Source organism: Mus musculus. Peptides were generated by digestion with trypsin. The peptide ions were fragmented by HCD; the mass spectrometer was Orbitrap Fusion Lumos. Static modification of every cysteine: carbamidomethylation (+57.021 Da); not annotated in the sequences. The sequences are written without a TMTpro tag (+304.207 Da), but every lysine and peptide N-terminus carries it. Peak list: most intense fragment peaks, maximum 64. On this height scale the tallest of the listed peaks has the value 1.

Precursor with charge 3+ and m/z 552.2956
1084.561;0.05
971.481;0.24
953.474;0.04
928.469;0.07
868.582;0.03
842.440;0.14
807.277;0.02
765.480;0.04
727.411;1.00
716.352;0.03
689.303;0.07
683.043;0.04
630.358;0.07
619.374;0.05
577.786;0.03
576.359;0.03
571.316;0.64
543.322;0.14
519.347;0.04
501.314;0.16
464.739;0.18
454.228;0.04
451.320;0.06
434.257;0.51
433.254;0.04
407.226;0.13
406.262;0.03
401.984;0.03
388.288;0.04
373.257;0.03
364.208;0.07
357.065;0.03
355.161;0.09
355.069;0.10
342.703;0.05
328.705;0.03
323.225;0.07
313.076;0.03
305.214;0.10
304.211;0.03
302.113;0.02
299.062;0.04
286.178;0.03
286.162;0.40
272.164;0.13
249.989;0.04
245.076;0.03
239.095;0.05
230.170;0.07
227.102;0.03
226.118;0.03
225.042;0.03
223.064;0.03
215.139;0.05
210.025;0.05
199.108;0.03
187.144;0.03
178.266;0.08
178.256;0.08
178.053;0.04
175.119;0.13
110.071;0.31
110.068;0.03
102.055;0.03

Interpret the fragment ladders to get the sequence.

A neutral mass of 1653.865 Da follows from the precursor at m/z 552.2956 with charge 3+.

y-ion ladder, read starting at the C-terminus, from H2O plus a proton (19.018):
y1 175.119: +156.101 = R
y3 373.257: +198.138 = possibly V + V
y4 501.314: +128.057 = Q
y5 630.358: +129.044 = E
y6 727.411: +97.053 = P
y7 842.440: +115.029 = D
y8 971.481: +129.041 = E
y9 1084.561: +113.080 = L/I
Mass difference, last y ion to MH+: 570.31 = a gap (could be E + H, after taking off the terminal +304.21, in either order)

Reading the b ions from the N-terminus, with a proton (1.007) as the start:
b1 434.257: +433.250 = E with the terminal +304.21
b2 571.316: +137.059 = H
b(n) 928.469: +357.153 = a gap that this step does not resolve

Result: EHLEDPEQ<gap 198.138>R, incomplete where a mass is shown. L is written for L/I.

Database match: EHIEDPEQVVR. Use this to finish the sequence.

- VV: calculated 198.137, observed 198.138
Calculated mass 1653.865 Da; observed 1653.865 Da.

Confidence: secure
Peaks accounted for: y1 at 175.119, y3 at 373.257, y4 at 501.314, y5 at 630.358, y6 at 727.411, y6^2 at 364.208, y7 at 842.440, y8 at 971.481, y9 at 1084.561, b1 at 434.257, b2 at 571.316, b2^2 at 286.162, b3^2 at 342.703, b4^2 at 407.226, b5 at 928.469, b5^2 at 464.739, b7^2 at 577.786, y8-18 at 953.474, a1 at 406.262, a2 at 543.322, internal-PE-28 at 199.108, internal-PE at 227.102, internal-ED at 245.076, internal-PEQ at 355.161, internal-PEQV at 454.228, imm E at 102.055, imm H at 110.071, whole tag at 305.214